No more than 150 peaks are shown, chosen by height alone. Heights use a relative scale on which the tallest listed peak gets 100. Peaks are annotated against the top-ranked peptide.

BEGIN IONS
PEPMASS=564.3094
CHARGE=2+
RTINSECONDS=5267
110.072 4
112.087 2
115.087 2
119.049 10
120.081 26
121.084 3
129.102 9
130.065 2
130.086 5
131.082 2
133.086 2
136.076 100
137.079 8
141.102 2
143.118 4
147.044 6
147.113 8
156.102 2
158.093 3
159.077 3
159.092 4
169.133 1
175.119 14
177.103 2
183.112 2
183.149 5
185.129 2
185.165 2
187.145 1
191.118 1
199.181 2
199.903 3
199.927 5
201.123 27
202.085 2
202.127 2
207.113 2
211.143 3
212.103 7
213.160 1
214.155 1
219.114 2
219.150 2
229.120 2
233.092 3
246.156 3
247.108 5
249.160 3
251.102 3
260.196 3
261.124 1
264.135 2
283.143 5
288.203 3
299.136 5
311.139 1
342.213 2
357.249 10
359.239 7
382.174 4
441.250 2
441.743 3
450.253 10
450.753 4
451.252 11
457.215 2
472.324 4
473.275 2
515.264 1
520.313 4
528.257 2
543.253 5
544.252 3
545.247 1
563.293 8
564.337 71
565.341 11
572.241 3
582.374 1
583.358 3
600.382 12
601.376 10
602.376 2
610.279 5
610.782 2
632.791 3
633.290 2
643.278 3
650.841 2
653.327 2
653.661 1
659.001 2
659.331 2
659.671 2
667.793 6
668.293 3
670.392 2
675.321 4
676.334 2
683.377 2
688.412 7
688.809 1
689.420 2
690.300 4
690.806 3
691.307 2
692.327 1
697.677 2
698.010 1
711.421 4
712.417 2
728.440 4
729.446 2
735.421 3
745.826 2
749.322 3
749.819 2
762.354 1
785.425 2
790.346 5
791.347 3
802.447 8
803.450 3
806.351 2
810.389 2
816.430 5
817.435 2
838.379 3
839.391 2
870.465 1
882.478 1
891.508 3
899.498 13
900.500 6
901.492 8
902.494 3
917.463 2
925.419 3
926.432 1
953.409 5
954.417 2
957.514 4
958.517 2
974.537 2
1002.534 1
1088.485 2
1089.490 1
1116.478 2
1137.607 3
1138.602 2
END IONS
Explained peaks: [(120.081, "imm. F"), (121.084, "imm. F isotope"), (129.102, "y1-H2O+"), (130.086, "y1-NH3+"), (147.113, "y1+"), (201.123, "a2+"), (202.127, "a2+ isotope"), (229.120, "b2+"), (260.196, "y2+"), (299.136, "int PNS"), (357.249, "y3+"), (441.250, "y8-H2O++"), (441.743, "y8-NH3++"), (450.253, "y8++"), (450.753, "y8++ isotope"), (543.253, "int PNSPF"), (544.252, "int PNSPF isotope"), (601.376, "y5+"), (602.376, "y5+ isotope"), (670.392, "y6-H2O+"), (785.425, "y7-NH3+"), (802.447, "y7+"), (803.450, "y7+ isotope"), (882.478, "y8-NH3+"), (899.498, "y8+"), (900.500, "y8+ isotope")]
Interpretation: DIPNSPFPIK
Estimated confidence: near certain
Error: +1.8 ppm; Explained intensity: 24%; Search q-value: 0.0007; Taxon: Tenebrio molitor; Residues the ladder does not order: D1-I2, N4-S5, P6-F7

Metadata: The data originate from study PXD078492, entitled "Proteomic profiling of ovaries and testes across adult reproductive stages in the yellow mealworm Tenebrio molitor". The sample was sourced from Tenebrio molitor. Experimental condition: material: ovary; time: 1 days post-eclosion. The sample was digested using trypsin. Mass spectrometer: Q Exactive HF. Fragmentation method: HCD.